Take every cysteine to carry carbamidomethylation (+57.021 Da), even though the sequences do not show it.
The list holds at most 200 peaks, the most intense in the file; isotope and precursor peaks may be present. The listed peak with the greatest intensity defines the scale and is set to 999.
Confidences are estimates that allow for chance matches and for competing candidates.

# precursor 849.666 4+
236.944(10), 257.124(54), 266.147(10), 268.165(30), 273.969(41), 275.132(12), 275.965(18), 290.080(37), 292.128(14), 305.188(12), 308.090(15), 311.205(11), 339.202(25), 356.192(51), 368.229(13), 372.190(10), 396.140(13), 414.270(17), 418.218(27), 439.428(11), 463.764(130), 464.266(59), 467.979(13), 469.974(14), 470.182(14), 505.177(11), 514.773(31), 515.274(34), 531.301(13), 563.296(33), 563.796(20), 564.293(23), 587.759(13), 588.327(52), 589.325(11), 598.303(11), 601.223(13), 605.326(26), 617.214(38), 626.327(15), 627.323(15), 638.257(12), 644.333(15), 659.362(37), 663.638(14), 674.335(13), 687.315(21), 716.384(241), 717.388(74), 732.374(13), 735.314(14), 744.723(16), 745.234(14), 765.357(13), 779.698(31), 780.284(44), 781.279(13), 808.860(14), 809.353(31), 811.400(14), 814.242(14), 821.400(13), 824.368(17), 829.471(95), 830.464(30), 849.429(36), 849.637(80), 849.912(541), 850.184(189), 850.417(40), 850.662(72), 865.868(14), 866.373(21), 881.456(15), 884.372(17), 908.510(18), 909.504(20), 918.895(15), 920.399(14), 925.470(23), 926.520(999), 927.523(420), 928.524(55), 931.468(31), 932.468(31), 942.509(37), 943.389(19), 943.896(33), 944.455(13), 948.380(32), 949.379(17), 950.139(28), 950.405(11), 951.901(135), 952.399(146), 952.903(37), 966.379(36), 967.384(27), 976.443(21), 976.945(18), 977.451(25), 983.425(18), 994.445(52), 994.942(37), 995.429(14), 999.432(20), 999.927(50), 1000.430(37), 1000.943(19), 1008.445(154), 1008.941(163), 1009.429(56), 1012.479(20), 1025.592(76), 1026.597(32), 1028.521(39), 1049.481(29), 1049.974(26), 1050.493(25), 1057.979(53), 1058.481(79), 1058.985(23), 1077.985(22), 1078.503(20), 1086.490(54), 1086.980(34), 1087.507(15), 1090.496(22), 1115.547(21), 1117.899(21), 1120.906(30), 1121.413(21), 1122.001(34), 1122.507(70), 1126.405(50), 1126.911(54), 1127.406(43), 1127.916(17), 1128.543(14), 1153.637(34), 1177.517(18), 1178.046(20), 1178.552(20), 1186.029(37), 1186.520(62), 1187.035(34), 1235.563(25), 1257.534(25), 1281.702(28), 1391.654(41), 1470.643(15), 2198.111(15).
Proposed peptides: {"(ac)-GSM(ox)HM(ox)YSVKNNFFGGNGIVGAQVPIGAGLGWR": "tentative, 50%", "GSM(ox)HM(ox)YSVK(ac)NNFFGGNGIVGAQVPIGAGLGWR": "tentative, 45%"}
The site of the modification is ambiguous.
Measured neutral mass: 3394.635 Da
Interpreted peaks for the leading candidate:
257.124  internal GAQ
268.165  internal PIG
339.202  internal PIGA
356.192  internal VGAQ
418.218  y3+
463.764  y9++
464.266  y9++ iso1
531.301  y4+
588.327  y5+
589.325  y5+ iso1
659.362  y6+
716.384  y7+
717.388  y7+ iso1
809.353  b13++
829.471  y8+
830.464  y8+ iso1
866.373  b15++
881.456  y19-NH3++
909.504  y9-NH3+
926.520  y9+
927.523  y9+ iso1
928.524  y9+ iso2
943.389  b17-NH3++
943.896  b17-NH3++ iso1
951.901  b17++
952.399  b17++ iso1
952.903  b17++ iso2
999.432  b18-H2O++
999.927  b18-NH3++
1000.430  b18-NH3++ iso1
1000.943  b18-NH3++ iso2
1008.445  b18++
1008.941  b18++ iso1
1009.429  b18++ iso2
1012.479  b30+++
1025.592  y10+
1026.597  y10+ iso1
1028.521  y21-NH3++
1049.481  b19-NH3++
1049.974  b19-NH3++ iso1
1050.493  b19-NH3++ iso2
1057.979  b19++
1058.481  b19++ iso1
1058.985  b19++ iso2
1077.985  b20-NH3++
1078.503  b20-NH3++ iso1
1086.490  b20++
1086.980  b20++ iso1
1122.001  b21++
1122.507  b21++ iso1
1153.637  y11+
1177.517  b22-NH3++
1186.029  b22++
1186.520  b22++ iso1
1187.035  b22++ iso2
1235.563  b23++
1281.702  y13+
1470.643  b12+

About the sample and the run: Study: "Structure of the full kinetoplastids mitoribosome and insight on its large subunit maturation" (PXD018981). The study covers Leishmania tarentolae and Trypanosoma cruzi cruzi. Acquisition was done on Q Exactive.